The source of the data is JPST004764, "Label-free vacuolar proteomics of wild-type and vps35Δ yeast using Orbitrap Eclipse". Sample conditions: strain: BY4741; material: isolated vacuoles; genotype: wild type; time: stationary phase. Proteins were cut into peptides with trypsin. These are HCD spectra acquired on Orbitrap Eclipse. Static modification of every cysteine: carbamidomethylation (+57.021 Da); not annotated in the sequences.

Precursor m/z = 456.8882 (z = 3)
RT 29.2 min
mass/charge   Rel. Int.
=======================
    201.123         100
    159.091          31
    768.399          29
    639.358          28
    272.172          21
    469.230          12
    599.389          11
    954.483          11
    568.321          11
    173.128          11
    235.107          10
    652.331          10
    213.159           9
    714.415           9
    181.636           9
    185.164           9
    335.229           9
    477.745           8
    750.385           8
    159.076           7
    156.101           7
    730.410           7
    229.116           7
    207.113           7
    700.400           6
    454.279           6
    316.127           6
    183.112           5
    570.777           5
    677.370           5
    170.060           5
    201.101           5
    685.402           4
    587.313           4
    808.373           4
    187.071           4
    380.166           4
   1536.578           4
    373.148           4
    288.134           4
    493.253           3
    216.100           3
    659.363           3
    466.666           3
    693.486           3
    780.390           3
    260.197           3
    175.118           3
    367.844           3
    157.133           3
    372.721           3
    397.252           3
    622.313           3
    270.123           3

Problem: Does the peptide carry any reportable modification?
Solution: No reportable modification.

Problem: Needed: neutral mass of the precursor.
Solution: The calculation (m/z − 1.00728) × 3 returns 1367.643 Da.

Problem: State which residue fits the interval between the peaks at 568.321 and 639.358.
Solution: A difference of 71.037 is observed; it matches alanine (A), residue mass 71.037.

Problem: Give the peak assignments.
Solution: 260.197 (y(2) +LK) | 397.252 (y(3) +H) | 454.279 (y(4) +G) | 568.321 (y(5) +N) | 639.358 (y(6) +A) | 768.399 (y(7) +E) | 954.483 (y(8) +W) | 477.745 (y(8)^2+) | 570.777 (y(10)^2+ +GE) | 229.116 (b(2) +DI) | 750.385 (y(7)-18) | 469.230 (y(8)-17^2+) | 201.123 (a(2)) | 159.076 (int GE-28) | 187.071 (int GE) | 288.134 (int EW-28) | 316.127 (int EW) | 373.148 (int GEW) | 380.166 (int ANGH) | 159.091 (imm W)

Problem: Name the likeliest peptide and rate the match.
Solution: DIGEWEANGHLK
How sure: confident

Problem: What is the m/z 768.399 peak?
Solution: That's y(7) at m/z 768.399, in other words the last 7 residues (EANGHLK), charge 1+.

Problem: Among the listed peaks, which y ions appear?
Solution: y2, y3, y4, y5, y6, y7, y8 and y10.

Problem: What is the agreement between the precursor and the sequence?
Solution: The calculated m/z comes out at 456.8896, for an error of -3.1 ppm.

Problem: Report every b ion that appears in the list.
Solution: b2.